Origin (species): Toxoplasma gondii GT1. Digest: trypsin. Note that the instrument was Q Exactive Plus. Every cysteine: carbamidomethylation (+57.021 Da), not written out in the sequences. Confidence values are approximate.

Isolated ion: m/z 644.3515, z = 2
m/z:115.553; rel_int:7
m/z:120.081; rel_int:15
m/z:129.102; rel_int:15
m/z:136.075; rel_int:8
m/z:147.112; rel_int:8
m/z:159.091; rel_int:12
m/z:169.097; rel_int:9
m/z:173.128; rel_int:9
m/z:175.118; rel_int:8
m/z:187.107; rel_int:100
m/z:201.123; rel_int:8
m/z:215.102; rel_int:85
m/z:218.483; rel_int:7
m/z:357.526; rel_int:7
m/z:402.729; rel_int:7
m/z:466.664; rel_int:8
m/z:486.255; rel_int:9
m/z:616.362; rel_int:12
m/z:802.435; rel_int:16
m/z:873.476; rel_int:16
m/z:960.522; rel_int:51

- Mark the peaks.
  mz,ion
129.102,y1-18
147.112,y1
159.091,immonium W
173.128,LS-28 internal
187.107,a2
201.123,LS internal
215.102,b2
486.255,b5
616.362,y5
802.435,y6
873.476,y7
960.522,y8

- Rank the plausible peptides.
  {"DVLSAWLQEVK": "99%"}

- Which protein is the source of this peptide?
  Uncharacterized protein (TGGT1_268790, S7V4L0), residues 75 to 85.

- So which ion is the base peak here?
  The peak at m/z 187.107 comes from a2, that is, the first 2 residues (DV), charge 1+, minus CO.